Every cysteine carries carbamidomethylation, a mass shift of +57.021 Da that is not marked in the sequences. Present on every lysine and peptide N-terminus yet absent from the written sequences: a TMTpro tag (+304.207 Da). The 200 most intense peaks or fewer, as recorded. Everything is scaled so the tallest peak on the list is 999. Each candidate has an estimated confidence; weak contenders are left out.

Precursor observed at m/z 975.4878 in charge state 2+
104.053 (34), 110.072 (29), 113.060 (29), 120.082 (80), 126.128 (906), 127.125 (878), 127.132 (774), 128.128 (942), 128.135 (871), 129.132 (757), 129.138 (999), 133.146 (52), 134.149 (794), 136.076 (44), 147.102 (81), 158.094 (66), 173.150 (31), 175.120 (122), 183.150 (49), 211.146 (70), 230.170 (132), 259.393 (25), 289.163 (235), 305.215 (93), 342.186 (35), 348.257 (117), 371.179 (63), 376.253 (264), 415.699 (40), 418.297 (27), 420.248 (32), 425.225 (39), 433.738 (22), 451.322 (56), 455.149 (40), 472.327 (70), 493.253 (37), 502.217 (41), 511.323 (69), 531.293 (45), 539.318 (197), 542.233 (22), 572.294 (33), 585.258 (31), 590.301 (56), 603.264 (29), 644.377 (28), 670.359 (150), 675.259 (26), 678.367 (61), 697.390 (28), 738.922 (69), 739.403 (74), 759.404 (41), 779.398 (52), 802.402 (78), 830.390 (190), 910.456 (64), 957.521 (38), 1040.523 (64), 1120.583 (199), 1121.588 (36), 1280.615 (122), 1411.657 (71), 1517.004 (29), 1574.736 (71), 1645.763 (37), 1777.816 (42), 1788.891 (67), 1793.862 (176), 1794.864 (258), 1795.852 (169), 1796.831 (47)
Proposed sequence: AYMCPLMTFIEGGR
Probability: 99%
Competing matches: none in contention
Elemental formula: C80[13C]7H137N19[15N]2O23S3
Theoretical neutral mass: 1948.9534 Da
Share of listed intensity explained: 83%
Cleavages seen: 10 of 13
From protein: SEC24 homolog C, COPII coat complex component (Sec24c, G3X972)
Location: 432-445
Taxon: Mus musculus
Observed mass: 1948.961 Da
Stretches of unproven order: P5-L6, I10-E11
Peak identities:
104.053  M immonium
120.082  F immonium
126.128  tag reporter
127.125  tag reporter
127.132  tag reporter
128.128  tag reporter
128.135  tag reporter
129.132  tag reporter
129.138  tag reporter
133.146  tag reporter
134.149  tag reporter
136.076  Y immonium
158.094  y1-NH3
175.120  y1
183.150  internal PL-CO
211.146  internal PL
289.163  y3
305.215  tag ion
342.186  internal PLM
348.257  a1
371.179  internal CPL
376.253  b1
493.253  internal LMTF
502.217  internal MCPL
511.323  a2
531.293  y5
539.318  b2
590.301  internal PLMTF
670.359  b3
678.367  y6
779.398  y7
830.390  b4
910.456  y8
1040.523  b6
1120.583  y10
1121.588  y10 M+1
1280.615  y11
1411.657  y12
1574.736  y13

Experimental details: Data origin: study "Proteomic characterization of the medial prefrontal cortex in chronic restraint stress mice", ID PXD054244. The sample was sourced from Mus musculus. Experimental condition: material: medial prefrontal cortex. Proteolysis was carried out with trypsin. Instrument for these spectra: Orbitrap Fusion Lumos.